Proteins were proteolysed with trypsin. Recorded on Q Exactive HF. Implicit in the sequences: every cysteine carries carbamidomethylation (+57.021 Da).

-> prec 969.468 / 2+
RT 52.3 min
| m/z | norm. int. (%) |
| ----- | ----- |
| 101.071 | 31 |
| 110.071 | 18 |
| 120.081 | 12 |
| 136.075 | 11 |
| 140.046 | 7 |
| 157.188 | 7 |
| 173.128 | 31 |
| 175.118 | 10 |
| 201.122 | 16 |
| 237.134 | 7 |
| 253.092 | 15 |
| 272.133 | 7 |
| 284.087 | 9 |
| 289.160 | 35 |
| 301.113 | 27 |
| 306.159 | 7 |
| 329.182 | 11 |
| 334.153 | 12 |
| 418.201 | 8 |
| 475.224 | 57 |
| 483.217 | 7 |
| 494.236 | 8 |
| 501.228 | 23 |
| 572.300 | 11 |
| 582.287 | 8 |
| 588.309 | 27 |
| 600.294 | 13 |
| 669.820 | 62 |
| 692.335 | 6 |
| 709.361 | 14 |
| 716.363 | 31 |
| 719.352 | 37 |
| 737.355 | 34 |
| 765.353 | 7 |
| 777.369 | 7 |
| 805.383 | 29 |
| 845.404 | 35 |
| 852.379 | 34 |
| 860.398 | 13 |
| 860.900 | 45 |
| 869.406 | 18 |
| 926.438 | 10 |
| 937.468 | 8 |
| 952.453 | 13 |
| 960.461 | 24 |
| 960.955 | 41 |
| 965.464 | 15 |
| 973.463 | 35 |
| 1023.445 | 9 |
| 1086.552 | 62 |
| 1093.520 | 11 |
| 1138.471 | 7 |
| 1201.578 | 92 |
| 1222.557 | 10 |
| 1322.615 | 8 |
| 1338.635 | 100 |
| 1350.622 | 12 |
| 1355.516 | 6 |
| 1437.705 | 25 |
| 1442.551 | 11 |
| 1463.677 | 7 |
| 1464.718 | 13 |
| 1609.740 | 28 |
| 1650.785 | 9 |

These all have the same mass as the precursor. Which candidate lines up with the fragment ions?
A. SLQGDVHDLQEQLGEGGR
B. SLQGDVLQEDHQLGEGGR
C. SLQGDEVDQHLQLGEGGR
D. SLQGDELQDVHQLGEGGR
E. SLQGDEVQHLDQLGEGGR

Choice A (SLQGDVHDLQEQLGEGGR). Matching b and y ions: 27 for A, 19 for B, 16 for C, 16 for D and 16 for E.

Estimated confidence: 99%
Labelled peaks: 1338.635 [y12] | 1201.578 [y11] | 1086.552 [y10] | 669.820 [y12++] | 475.224 [y5] | 860.900 [y16-NH3++] | 960.955 [parent-NH3++] | 719.352 [y13++] | 845.404 [y8] | 289.160 [y3] | 973.463 [y9] | 852.379 [b8] | 737.355 [b7] | 101.071 [immonium Q] | 173.128 [a2] | 716.363 [y7] | 805.383 [y15++] | 1609.740 [y15] | 588.309 [y6] | 301.113 [internal QGD] | 1437.705 [y13] | 960.461 [parent-H2O++] | 501.228 [b5] | 869.406 [y16++] | 110.071 [immonium H] | 201.122 [b2] | 253.092 [internal HD] | 965.464 [b9] | 709.361 [a7] | 860.398 [y16-H2O++] | 600.294 [b6] | 1350.622 [b12] | 572.300 [a6] | 329.182 [b3] | 1093.520 [b10] | 1222.557 [b11] | 175.118 [y1] | 494.236 [internal HDLQ] | 937.468 [a9] | 418.201 [y4] | 582.287 [b6-H2O] | 483.217 [b5-H2O] | 237.134 [internal VH] | 272.133 [y3-NH3]